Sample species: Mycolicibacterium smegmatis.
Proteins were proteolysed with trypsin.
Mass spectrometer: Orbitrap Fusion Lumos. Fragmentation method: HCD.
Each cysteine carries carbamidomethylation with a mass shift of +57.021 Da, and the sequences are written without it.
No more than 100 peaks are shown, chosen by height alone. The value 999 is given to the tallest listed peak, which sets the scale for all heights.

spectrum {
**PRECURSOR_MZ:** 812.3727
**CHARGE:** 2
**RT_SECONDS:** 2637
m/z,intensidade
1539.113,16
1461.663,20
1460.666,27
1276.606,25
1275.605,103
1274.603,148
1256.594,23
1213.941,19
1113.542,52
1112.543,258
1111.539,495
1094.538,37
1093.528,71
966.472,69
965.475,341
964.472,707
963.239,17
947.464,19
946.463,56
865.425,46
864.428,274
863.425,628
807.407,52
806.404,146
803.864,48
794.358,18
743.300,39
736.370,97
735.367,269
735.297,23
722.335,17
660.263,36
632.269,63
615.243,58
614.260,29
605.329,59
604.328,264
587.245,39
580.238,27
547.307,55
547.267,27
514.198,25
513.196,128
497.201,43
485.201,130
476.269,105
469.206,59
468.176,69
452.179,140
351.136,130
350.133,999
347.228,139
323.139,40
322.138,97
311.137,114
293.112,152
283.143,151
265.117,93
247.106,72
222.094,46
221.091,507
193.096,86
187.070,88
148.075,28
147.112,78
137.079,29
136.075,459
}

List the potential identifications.
YGEYFTGAMGAESIK
Match probability: 99%

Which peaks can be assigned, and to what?
147.112,y1
347.228,y3
476.269,y4
547.307,y5
604.328,y6
735.367,y7
806.404,y8
863.425,y9
964.472,y10
1111.539,y11
1274.603,y12
1460.666,y14
221.091,b2
350.133,b3
513.196,b4
660.263,b5
946.463,y10-H2O
1093.528,y11-H2O
547.267,y11-H2O++
1256.594,y12-H2O
743.300,b6-H2O
193.096,a2
322.138,a3
485.201,a4
632.269,a5
187.070,internal GE
265.117,internal EY-CO
283.143,internal YF-CO
293.112,internal EY
311.137,internal YF
469.206,internal YFTG
497.201,internal GEYF
136.075,imm(Y)
137.079,imm(Y) iso1
222.094,b2 iso1
323.139,a3 iso1
351.136,b3 iso1
514.198,b4 iso1
605.329,y6 iso1
736.370,y7 iso1
807.407,y8 iso1
864.428,y9 iso1
865.425,y9 iso2
947.464,y10-H2O iso1
965.475,y10 iso1
966.472,y10 iso2
1094.538,y11-H2O iso1
1112.543,y11 iso1
1113.542,y11 iso2
1275.605,y12 iso1
1276.606,y12 iso2
1461.663,y14 iso1

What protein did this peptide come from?
DNA-directed RNA polymerase subunit beta' (rpoC, A0QS66), residues 248 to 262.

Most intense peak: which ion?
At m/z 350.133: b3, corresponding to the first 3 residues (YGE), charge 1+.

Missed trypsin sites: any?
None were missed.

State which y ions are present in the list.
y1, y3, y4, y5, y6, y7, y8, y9, y10, y11, y12 and y14.